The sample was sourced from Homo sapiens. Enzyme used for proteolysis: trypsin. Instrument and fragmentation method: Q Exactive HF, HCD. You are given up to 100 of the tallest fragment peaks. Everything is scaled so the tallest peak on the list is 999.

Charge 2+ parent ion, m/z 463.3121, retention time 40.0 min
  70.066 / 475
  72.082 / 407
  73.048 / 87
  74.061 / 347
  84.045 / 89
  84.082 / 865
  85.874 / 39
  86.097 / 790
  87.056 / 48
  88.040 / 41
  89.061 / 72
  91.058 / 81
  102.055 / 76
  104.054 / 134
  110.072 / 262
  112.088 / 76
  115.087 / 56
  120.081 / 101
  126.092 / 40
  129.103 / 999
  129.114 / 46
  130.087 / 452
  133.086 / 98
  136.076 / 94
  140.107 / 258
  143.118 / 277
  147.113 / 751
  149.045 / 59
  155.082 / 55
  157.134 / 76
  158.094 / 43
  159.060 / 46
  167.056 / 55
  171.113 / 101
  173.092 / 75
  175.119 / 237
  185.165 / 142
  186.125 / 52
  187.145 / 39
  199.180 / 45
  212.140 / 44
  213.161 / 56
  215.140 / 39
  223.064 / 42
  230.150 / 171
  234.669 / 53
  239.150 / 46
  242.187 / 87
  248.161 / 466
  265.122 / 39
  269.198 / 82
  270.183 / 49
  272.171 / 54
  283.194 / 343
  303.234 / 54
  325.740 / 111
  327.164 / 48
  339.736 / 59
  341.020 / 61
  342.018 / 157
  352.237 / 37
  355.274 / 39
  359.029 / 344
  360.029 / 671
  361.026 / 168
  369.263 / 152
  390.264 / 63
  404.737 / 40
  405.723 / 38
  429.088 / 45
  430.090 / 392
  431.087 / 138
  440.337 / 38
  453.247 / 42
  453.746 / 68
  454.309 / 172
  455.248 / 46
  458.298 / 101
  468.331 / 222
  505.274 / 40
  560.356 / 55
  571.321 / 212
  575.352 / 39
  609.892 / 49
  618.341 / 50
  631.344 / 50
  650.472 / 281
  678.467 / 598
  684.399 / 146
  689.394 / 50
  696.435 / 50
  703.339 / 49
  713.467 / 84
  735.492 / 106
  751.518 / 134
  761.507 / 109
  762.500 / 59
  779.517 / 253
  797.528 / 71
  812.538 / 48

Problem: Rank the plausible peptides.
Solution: IVRVPLTK
Match probability: 0.99

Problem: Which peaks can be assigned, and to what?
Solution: 147.113 y1 +K; 248.161 y2 +T; 458.298 y4 +PL; 713.467 y6 +RV; 812.538 y7 +V; 213.161 b2 +IV; 369.263 b3 +R; 468.331 b4 +V; 234.669 b4²⁺; 283.194 b5²⁺ +P; 678.467 b6 +L; 339.736 b6²⁺; 779.517 b7 +T; 390.264 b7²⁺; 129.103 y1-H2O; 130.087 y1-NH3; 230.150 y2-H2O; 270.183 y5-H2O²⁺; 696.435 y6-NH3; 352.237 b3-NH3; 761.507 b7-H2O; 185.165 a2; 440.337 a4; 650.472 a6; 751.518 a7; 454.309 prec-H2O²⁺; 70.066 Imm-P; 72.082 Imm-V; 74.061 Imm-T; 84.082 Imm-K-NH3; 86.097 Imm-L/I; 112.088 Imm-R-NH3; 129.114 Imm-R